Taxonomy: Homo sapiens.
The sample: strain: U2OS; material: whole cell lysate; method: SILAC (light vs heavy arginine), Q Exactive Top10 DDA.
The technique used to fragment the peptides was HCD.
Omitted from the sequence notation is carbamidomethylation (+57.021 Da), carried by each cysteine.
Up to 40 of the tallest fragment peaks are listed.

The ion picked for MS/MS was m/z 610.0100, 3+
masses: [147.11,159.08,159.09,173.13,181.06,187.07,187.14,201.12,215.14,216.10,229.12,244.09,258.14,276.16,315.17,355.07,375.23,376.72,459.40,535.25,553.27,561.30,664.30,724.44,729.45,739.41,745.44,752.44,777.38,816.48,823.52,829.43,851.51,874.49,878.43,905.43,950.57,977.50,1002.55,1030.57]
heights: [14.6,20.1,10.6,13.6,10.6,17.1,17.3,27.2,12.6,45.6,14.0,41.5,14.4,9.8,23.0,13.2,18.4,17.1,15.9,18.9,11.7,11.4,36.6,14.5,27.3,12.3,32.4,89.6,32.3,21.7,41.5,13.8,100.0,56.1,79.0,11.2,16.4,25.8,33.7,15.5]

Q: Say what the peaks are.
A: y1 = 147.11; y2 = 276.16; y3 = 375.23; y4 = 535.25; y5 = 664.30; y6 = 777.38; y7 = 878.43; y8 = 977.50; b8 = 752.44; b8++ = 376.72; b9 = 851.51; b10 = 950.57; y2-H2O = 258.14; a8 = 724.44; a9 = 823.52; internal VT-CO = 173.13; internal TL-CO = 187.14; internal VT = 201.12; internal TL = 215.14; internal SGA = 216.10; internal VE = 229.12; internal SGAV = 315.17

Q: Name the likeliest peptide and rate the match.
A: AVLRPSGAVVTLECVEK 0.90

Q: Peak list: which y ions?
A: y1, y2, y3, y4, y5, y6, y7 and y8.